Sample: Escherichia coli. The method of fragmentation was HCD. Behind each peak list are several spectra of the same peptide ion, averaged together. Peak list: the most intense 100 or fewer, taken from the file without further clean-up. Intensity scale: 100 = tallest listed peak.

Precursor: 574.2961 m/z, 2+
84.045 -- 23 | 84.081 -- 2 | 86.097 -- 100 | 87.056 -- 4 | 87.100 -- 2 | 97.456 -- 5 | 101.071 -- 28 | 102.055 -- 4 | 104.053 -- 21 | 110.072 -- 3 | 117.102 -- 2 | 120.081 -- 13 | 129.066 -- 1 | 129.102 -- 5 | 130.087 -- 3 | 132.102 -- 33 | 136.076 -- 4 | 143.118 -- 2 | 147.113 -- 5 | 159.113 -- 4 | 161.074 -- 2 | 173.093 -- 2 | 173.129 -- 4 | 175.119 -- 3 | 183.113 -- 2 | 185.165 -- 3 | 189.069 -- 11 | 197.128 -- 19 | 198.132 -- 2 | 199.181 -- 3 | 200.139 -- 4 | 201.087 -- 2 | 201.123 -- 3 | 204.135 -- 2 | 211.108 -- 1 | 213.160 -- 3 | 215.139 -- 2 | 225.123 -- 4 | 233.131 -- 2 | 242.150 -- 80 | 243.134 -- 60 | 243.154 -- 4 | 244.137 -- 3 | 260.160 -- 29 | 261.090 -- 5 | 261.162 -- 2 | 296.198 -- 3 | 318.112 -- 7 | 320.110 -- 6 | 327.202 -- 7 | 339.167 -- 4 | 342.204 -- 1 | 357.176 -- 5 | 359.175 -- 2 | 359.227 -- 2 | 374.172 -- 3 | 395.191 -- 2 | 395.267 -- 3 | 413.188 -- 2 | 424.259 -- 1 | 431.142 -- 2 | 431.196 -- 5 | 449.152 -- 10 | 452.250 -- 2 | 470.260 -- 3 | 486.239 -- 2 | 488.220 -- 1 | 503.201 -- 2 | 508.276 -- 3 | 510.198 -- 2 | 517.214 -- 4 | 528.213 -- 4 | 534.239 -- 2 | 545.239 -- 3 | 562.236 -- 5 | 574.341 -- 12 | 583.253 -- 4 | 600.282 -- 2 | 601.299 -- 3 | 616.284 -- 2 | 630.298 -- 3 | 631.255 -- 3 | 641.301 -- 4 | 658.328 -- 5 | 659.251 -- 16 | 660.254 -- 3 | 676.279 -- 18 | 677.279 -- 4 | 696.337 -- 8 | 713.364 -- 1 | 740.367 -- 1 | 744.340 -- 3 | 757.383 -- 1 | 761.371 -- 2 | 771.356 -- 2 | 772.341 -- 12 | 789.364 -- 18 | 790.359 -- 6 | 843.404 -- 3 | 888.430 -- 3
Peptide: MGMELNLVQL
ID confidence: 0.99
Modifications: none | Elemental formula: C49H86N12O15S2 | Calculated monoisotopic mass: 1146.5777 Da | Taxon: Escherichia coli
Interpreted peaks:
132.102,y1
260.160,y2
359.227,y3
189.069,b2
320.110,b3
449.152,b4
562.236,b5
676.279,b6
789.364,b7
888.430,b8
242.150,y2-H2O
243.134,y2-NH3
342.204,y3-NH3
431.142,b4-H2O
659.251,b6-NH3
771.356,b7-H2O
772.341,b7-NH3
161.074,a2
534.239,a5
761.371,a7
185.165,int(LV-CO)
213.160,int(LV)
261.090,int(ME)
318.112,int(GME)
327.202,int(NLV)
339.167,int(ELN-H2O)
357.176,int(ELN)
374.172,int(MEL)
431.196,int(GMEL)
470.260,int(ELNL)
488.220,int(MELN)
84.045,E-H2O immonium
86.097,L/I immonium
87.056,N immonium
101.071,Q immonium
102.055,E immonium
104.053,M immonium
87.100,L/I immonium isotope
243.154,y2-H2O isotope
244.137,y2-NH3 isotope
261.162,y2 isotope
660.254,b6-NH3 isotope
677.279,b6 isotope
790.359,b7 isotope